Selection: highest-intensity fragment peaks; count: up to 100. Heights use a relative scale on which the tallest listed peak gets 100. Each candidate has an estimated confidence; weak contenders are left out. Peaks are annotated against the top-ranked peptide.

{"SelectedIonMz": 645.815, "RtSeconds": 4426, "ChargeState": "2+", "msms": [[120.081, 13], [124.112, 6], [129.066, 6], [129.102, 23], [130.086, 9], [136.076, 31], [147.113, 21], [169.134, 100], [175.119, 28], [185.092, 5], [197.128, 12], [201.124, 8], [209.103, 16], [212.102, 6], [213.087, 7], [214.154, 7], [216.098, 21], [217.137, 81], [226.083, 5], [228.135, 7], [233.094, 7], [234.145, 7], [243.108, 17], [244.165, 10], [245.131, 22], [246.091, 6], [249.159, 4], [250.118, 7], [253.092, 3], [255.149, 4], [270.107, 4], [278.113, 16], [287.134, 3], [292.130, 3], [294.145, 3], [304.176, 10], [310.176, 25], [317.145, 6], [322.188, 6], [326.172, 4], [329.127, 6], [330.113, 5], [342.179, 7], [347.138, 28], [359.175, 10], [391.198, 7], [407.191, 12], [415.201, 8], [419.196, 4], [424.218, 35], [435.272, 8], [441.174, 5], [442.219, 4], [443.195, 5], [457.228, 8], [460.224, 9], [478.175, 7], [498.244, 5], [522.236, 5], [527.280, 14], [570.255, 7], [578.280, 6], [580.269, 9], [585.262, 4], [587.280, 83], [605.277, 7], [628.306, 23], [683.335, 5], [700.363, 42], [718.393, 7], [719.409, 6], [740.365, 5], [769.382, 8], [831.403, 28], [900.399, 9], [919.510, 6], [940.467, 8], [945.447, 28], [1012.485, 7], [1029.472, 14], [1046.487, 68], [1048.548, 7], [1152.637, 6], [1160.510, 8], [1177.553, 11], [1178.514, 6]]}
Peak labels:
* 587.280 = y4
* 217.137 = a2
* 1046.487 = y8
* 700.363 = y5
* 424.218 = y3
* 136.076 = Y immonium
* 831.403 = y6
* 347.138 = internal-MTN
* 945.447 = y7
* 310.176 = y2
* 129.102 = y1-H2O
* 245.131 = b2
* 147.113 = y1
* 216.098 = internal-TN
* 278.113 = internal-YN
* 1029.472 = y8-NH3
* 407.191 = y3-NH3
* 359.175 = internal-NMI
* 580.269 = y9-H2O 2+
* 130.086 = y1-NH3
* 460.224 = b4
* 1160.510 = y9-NH3
* 250.118 = internal-YN-CO
* 570.255 = y4-NH3
* 478.175 = internal-MTNM
* 233.094 = internal-MT
* 391.198 = internal-IYN
* 329.127 = internal-MTN-H2O
* 246.091 = internal-NM
* 683.335 = y5-NH3
* 443.195 = b4-NH3
* 522.236 = internal-NMIY
* 441.174 = internal-YNY
Best hit: LMTNMIYNYK
Assignment confidence: 99%
Modifications: none; Elemental formula: C58H91N13O16S2; Monoisotopic mass: 1289.6148 Da; Share of listed intensity explained: 58%; Protein: Proteasome subunit beta (g.22033, A0A1B6EXC8); Observed mass: 1289.615 Da

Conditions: The study traces how sperm conjugation evolved across arthropods and uses comparative proteomics of spermatostyles (sperm conjugate structures) from true bugs to test for molecular convergence with beetles. Spermatostyles pooled from several males were prepared in two replicate samples per species, each split into four gel slices. Conditions of this sample: organism: Cuerna striata; material: spermatostyles (pooled from several males); extract: SDS-PAGE gel slice, in-gel tryptic digest; fraction: gel slice 3. For digestion, trypsin was used. Recorded on Orbitrap Fusion Lumos.